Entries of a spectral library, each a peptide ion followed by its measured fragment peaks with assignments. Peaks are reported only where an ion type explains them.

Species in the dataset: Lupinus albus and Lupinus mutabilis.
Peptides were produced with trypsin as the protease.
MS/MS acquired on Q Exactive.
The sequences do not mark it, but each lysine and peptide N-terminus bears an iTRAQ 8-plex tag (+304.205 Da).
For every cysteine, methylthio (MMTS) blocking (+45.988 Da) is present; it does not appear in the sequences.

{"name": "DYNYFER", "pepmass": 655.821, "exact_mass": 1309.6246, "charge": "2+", "mass": [136.078, 175.121, 287.139, 305.212, 420.240, 614.293, 697.345, 711.306, 728.337, 891.400, 1136.518], "height": [93, 100, 10, 31, 80, 12, 48, 10, 12, 99, 12], "ion": ["imm Y", "y1", "y2-17", "intact tag", "b1", "y4", "b3", "y5-17", "y5", "y6", "b6"]}
ID confidence: 0.95

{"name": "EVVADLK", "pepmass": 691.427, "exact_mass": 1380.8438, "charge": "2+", "mass": [305.212, 406.258, 434.255, 451.317, 505.324, 533.323, 564.402, 632.391, 682.423, 703.430, 750.467, 818.455, 849.536, 931.539, 948.596], "height": [21, 7, 100, 46, 11, 57, 47, 38, 13, 20, 25, 64, 24, 23, 36], "ion": ["intact tag", "a1", "b1", "y1", "a2", "b2", "y2", "b3", "parent-18^2", "b4", "y4", "b5", "y5", "b6", "y6"]}
ID confidence: 0.99